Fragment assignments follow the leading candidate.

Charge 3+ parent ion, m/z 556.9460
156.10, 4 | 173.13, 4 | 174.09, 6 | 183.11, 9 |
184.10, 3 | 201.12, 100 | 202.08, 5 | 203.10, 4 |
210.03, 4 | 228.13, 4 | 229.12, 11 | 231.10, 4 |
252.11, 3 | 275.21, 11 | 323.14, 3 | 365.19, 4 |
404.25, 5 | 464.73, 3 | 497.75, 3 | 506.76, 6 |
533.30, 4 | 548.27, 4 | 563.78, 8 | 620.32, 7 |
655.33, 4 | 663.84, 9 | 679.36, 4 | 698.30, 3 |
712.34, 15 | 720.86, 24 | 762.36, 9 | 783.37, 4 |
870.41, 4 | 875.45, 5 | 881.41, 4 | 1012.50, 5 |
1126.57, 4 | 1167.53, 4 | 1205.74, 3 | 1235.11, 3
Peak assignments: 174.09 [internal NS-CO] | 201.12 [a2] | 202.08 [internal NS] | 228.13 [internal LN] | 229.12 [b2] | 252.11 [internal NH] | 275.21 [y2] | 365.19 [internal LNH] | 404.25 [y3] | 497.75 [y8-H2O++] | 506.76 [y8++] | 533.30 [y4] | 563.78 [y9++] | 620.32 [y10++] | 655.33 [y11-NH3++] | 663.84 [y11++] | 712.34 [y12-NH3++] | 720.86 [y12++] | 762.36 [y6] | 875.45 [y7] | 1012.50 [y8]
Peptide call: DLNSLNHINDEEKK - 0.99
Molecular formula: C69H113N21O27
Monoisotopic mass: 1667.8115 Da
Precursor mass error: +2.8 ppm
Matched intensity: 77%
Cleavages seen: 10 of 13
Precursor neutral mass: 1667.816 Da
Order taken from the database: D1-L2, N9-D10

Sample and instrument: The sample: organism: Plasmodium falciparum; strain: NF54; extract: streptavidin pull-down of biotinylated proteins; method: nanoLC-MS/MS Orbitrap Exploris 480 DDA positive mode. Proteolysis was carried out with trypsin. Fragmentation method: HCD.